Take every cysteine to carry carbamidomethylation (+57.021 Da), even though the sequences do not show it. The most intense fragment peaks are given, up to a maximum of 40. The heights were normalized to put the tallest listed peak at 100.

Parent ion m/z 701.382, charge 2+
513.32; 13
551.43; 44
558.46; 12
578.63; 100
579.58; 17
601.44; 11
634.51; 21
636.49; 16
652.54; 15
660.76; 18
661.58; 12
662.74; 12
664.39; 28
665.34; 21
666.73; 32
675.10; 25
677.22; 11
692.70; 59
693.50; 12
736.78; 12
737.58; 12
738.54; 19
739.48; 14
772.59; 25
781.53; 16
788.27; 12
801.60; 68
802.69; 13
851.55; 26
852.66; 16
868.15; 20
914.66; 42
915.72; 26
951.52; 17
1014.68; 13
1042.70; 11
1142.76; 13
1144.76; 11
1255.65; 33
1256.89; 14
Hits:
1) MDLQLHIYQLK (prob. 99%)
PTMs: none
Elemental formula: C64H104N16O17S
Monoisotopic mass: 1400.7486 Da
Explained intensity: 57%
Bond coverage: 9 of 10
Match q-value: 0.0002
Protein: Calcium-dependent secretion activator 1 (Cadps, Q80TJ1)
Protein's organism: Mus musculus
Observed mass: 1400.749 Da
Order not fixed by the main ion series: M1-D2
Fragment ions: 578.63 y9 2+, 801.60 y6, 692.70 precursor-H2O 2+, 551.43 y4, 914.66 y7, 1255.65 b10, 664.39 y5, 915.72 y7 isotope, 851.55 b7, 738.54 b6, 852.66 b7 isotope, 1014.68 b8, 802.69 y6 isotope, 1142.76 b9, 1042.70 y8, 601.44 b5

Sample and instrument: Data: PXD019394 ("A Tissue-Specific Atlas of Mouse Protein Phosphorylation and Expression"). Taxonomy: Mus musculus. The proteins had been digested by trypsin. MS/MS on LTQ Orbitrap, fragmentation by CID. Expect fragment mass errors of up to 0.5 m/z.